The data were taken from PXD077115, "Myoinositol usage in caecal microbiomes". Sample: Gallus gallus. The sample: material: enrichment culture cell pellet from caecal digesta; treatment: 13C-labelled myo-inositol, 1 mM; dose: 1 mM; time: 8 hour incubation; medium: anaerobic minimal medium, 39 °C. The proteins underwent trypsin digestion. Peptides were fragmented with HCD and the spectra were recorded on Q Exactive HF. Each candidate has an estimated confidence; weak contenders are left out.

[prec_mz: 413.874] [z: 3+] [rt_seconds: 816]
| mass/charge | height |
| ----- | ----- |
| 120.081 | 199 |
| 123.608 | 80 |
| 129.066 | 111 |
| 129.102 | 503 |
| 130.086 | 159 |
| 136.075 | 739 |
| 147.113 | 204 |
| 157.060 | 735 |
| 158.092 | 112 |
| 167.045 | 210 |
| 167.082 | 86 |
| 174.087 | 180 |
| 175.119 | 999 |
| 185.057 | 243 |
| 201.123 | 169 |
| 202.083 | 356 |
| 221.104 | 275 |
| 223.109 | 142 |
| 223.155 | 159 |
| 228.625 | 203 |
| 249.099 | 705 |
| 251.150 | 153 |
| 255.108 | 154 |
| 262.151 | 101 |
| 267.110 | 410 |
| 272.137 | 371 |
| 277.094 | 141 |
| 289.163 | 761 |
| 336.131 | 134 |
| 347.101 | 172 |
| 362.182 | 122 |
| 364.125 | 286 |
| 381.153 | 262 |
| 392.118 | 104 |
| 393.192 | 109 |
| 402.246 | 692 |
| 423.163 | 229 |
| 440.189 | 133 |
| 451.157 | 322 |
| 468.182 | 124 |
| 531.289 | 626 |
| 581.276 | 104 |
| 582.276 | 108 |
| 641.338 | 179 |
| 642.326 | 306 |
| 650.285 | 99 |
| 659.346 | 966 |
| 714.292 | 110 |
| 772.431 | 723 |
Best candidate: SNEHIQELNR (confidence 0.99)
Modifications: none
Formula: C50H82N18O19
Matched intensity: 60%
Cleavages seen: 7 of 9
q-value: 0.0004
Neutral mass: 1238.600 Da
Order not fixed by the main ion series: S1-N2, E3-H4
Identified fragments: y(1) +R at 175.119; y(2) +N at 289.163; y(3) +L at 402.246; y(4) +E at 531.289; y(5) +Q at 659.346; y(6) +I at 772.431; b(2) +SN at 202.083; b(4) +EH at 468.182; y(1)-NH3 at 158.092; y(2)-NH3 at 272.137; y(5)-H2O at 641.338; y(5)-NH3 at 642.326; b(2)-NH3 at 185.057; b(4)-NH3 at 451.157; a(2) at 174.087; a(4) at 440.189; int(HI-CO) at 223.155; int(EH-H2O) at 249.099; int(HI) at 251.150; int(EH) at 267.110; int(NEH) at 381.153